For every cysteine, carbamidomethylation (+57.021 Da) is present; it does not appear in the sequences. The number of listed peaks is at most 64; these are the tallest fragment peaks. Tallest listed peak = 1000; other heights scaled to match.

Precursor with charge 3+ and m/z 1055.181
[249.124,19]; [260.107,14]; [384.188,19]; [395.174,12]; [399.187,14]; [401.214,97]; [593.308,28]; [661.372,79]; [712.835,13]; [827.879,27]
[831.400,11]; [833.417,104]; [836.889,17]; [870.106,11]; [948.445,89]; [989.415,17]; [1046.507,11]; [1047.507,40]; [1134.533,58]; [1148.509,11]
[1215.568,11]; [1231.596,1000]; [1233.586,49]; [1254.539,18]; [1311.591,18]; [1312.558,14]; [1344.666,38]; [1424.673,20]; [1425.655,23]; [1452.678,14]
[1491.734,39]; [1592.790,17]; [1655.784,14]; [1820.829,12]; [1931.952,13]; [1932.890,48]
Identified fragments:
* 249.124 = FT internal
* 260.107 = b3
* 384.188 = y3-NH3
* 399.187 = PSVD internal
* 401.214 = y3
* 661.372 = y5
* 712.835 = b14(2+)
* 827.879 = b16-H2O(2+)
* 833.417 = y7
* 836.889 = b16(2+)
* 948.445 = y8
* 989.415 = b9
* 1047.507 = y9
* 1134.533 = y10
* 1231.596 = y11
* 1254.539 = b12
* 1311.591 = b13
* 1344.666 = y12
* 1424.673 = b14
* 1491.734 = y13
* 1592.790 = y14
* 1655.784 = b16-NH3
Interpretation: AMGYSVENHPPAGLFTFIPSVDGDFIPER - almost certain
Chemical formula: C145H211N35O43S | Calculated mass: 3162.5121 Da | Share of listed intensity explained: 87% | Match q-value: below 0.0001 | Measured neutral mass: 3162.521 Da | Residues the ladder does not order: A1-G3, Y4-H9, P10-A12, G23-D24, F25-I26, P27-R29

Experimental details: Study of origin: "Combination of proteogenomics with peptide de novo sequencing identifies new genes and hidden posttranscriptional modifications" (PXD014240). Taxonomy: Sordaria macrospora. Sample conditions: strain: R19027 (wild type); genotype: wild type; genome: PRJNA391581; material: mycelium; time: 7 days; medium: BMM liquid medium; method: trypsin digestion, pH 8. Proteolytic enzyme: trypsin.